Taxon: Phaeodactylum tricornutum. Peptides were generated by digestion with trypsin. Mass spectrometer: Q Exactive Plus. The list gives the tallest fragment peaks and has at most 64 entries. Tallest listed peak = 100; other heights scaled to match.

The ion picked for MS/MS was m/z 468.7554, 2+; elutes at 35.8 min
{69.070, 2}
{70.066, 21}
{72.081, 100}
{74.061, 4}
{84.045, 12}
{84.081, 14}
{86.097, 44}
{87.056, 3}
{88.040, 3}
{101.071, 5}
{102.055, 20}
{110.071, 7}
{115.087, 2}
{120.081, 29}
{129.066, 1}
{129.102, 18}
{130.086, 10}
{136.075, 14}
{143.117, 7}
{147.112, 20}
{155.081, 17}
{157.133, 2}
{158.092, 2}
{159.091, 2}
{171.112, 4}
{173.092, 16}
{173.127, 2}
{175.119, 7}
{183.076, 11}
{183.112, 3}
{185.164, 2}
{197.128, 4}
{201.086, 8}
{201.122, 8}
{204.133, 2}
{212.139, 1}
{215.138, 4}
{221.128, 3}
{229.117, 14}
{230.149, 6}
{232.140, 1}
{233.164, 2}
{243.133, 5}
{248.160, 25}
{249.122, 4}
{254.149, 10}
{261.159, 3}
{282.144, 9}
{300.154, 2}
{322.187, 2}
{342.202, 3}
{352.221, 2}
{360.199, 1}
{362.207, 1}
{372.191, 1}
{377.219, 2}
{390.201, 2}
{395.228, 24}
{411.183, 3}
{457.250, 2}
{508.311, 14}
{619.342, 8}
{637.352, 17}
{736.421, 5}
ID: EAVEIFTK
Match confidence: high
Also possible: none
PTMs: none
Elemental formula: C43H69N9O14
Calculated mass: 935.4964 Da
Mass error: -0.2 ppm
Intensity explained: 80%
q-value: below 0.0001
Taxon: Phaeodactylum tricornutum
Measured neutral mass: 935.496 Da
Order not shown by the fragments: E1-A2
Peak assignments:
{69.070, 2} "unassigned"
{70.066, 21} "unassigned"
{72.081, 100} "immonium V"
{74.061, 4} "immonium T"
{84.045, 12} "immonium E-H2O"
{84.081, 14} "immonium K-NH3"
{86.097, 44} "immonium L/I"
{87.056, 3} "unassigned"
{88.040, 3} "unassigned"
{101.071, 5} "unassigned"
{102.055, 20} "a1"
{110.071, 7} "unassigned"
{115.087, 2} "unassigned"
{120.081, 29} "immonium F"
{129.066, 1} "unassigned"
{129.102, 18} "y1-H2O"
{130.086, 10} "y1-NH3"
{136.075, 14} "unassigned"
{143.117, 7} "internal AV-CO"
{147.112, 20} "y1"
{155.081, 17} "unassigned"
{157.133, 2} "unassigned"
{158.092, 2} "unassigned"
{159.091, 2} "unassigned"
{171.112, 4} "internal AV"
{173.092, 16} "a2"
{173.127, 2} "unassigned"
{175.119, 7} "unassigned"
{183.076, 11} "b2-H2O"
{183.112, 3} "unassigned"
{185.164, 2} "unassigned"
{197.128, 4} "unassigned"
{201.086, 8} "b2"
{201.122, 8} "internal VE-CO"
{204.133, 2} "unassigned"
{212.139, 1} "unassigned"
{215.138, 4} "internal EI-CO"
{221.128, 3} "internal FT-CO"
{229.117, 14} "internal VE"
{230.149, 6} "y2-H2O"
{232.140, 1} "unassigned"
{233.164, 2} "internal IF-CO"
{243.133, 5} "internal EI"
{248.160, 25} "y2"
{249.122, 4} "internal FT"
{254.149, 10} "unassigned"
{261.159, 3} "internal IF"
{282.144, 9} "b3-H2O"
{300.154, 2} "b3"
{322.187, 2} "unassigned"
{342.202, 3} "internal VEI"
{352.221, 2} "unassigned"
{360.199, 1} "y6-NH3^2"
{362.207, 1} "internal IFT"
{372.191, 1} "internal EIF-H2O"
{377.219, 2} "y3-H2O"
{390.201, 2} "internal EIF"
{395.228, 24} "y3"
{411.183, 3} "b4-H2O"
{457.250, 2} "unassigned"
{508.311, 14} "y4"
{619.342, 8} "y5-H2O"
{637.352, 17} "y5"
{736.421, 5} "y6"